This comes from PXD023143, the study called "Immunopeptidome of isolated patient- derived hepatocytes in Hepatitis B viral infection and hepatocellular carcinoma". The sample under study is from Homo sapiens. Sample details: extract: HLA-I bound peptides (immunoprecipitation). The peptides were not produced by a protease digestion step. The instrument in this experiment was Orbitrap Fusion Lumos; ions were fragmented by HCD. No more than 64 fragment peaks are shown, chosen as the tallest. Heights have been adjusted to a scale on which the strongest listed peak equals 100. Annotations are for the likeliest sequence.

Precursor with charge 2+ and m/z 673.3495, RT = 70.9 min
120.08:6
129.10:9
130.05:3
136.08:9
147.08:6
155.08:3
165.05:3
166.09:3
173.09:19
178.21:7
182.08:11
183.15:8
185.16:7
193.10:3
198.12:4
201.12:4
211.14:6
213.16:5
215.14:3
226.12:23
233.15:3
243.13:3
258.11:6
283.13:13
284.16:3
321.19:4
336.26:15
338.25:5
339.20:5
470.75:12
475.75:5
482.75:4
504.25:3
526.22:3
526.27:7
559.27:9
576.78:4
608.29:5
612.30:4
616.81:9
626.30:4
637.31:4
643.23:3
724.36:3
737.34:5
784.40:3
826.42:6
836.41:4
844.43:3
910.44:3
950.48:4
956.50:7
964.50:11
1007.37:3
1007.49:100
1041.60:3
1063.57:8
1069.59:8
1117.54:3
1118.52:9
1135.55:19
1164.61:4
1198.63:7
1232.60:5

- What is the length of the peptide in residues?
  The peptide is 11 residues long.

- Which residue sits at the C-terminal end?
  Tyrosine, Y.

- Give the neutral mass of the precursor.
  Evaluating 2 × (m/z − 1.00728) gives 1344.684 Da.

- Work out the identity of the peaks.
  136.08	imm Y
182.08	y1
183.15	a2
198.12	internal-PQ-CO
201.12	internal-VT
211.14	b2
226.12	internal-PQ
283.13	y2
321.19	b3-H2O
339.20	b3
482.75	b8++
504.25	y8++
559.27	y9-H2O++
608.29	y10-NH3++
616.81	y10++
626.30	internal-PWRAD
724.36	y6
910.44	y7
964.50	b8
1007.49	y8
1063.57	b9
1117.54	y9-H2O
1118.52	y9-NH3
1135.55	y9
1164.61	b10
1232.60	y10

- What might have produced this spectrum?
  LPQPWRADVTY, probability 99%

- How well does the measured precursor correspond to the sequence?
  The m/z should be 673.3486 in theory, so the error is +1.3 ppm.